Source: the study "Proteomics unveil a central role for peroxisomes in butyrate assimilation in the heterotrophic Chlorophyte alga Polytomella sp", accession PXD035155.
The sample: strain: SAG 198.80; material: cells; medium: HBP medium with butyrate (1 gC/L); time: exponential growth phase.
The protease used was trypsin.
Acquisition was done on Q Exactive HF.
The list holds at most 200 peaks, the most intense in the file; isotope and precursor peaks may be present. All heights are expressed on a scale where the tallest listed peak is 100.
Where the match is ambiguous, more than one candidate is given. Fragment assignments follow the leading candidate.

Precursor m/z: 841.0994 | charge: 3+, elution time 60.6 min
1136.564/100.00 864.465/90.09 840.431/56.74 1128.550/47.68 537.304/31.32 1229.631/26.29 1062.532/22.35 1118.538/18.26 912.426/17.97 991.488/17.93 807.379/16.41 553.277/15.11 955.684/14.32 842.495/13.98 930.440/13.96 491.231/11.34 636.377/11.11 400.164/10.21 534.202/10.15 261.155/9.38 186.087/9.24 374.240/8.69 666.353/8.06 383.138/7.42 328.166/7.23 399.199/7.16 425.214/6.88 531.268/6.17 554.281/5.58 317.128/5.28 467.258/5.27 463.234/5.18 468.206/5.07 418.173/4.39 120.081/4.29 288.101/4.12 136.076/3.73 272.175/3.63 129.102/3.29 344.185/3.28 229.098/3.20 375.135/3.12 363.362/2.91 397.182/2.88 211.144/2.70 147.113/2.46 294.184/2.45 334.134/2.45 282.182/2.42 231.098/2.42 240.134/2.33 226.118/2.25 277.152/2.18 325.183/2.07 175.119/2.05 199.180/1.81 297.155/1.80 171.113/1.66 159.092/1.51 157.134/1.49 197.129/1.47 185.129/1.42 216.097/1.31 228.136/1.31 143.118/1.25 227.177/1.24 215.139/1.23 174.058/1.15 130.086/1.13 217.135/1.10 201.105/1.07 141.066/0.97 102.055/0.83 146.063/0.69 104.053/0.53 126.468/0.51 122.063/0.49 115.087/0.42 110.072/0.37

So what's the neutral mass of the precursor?
(m/z − 1.00728) × 3 = 2520.276 Da.

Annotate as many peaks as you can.
- 147.11: y1 +K
- 261.16: y2 +N
- 374.24: y3 +L
- 537.30: y4 +Y
- 636.38: y5 +V
- 864.47: y7 +PM
- 186.09: b2 +AN
- 317.13: b3 +M
- 418.17: b4 +T
- 129.10: y1-H2O
- 130.09: y1-NH3
- 1062.53: y9-NH3
- 400.16: b4-H2O
- 912.43: b9-NH3
- 143.12: IG-CO internal
- 157.13: IA-CO internal
- 171.11: IG internal
- 185.13: IA internal
- 197.13: TI-H2O internal
- 199.18: LI-CO internal
- 215.14: TI internal
- 216.10: NT internal
- 227.18: LI internal
- 228.14: LN internal
- 231.10: TE internal
- 328.17: PMV internal
- 344.19: TEL internal
- 399.20: ANNV internal
- 491.23: PMVY internal
- 102.06: Imm-E
- 104.05: Imm-M
- 136.08: Imm-Y

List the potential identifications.
ANMTIANNVTELIGNTPMVYLNK (99%)

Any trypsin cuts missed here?
Missed cleavages: none.

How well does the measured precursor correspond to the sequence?
m/z (calc) = 841.0978; error = +1.9 ppm.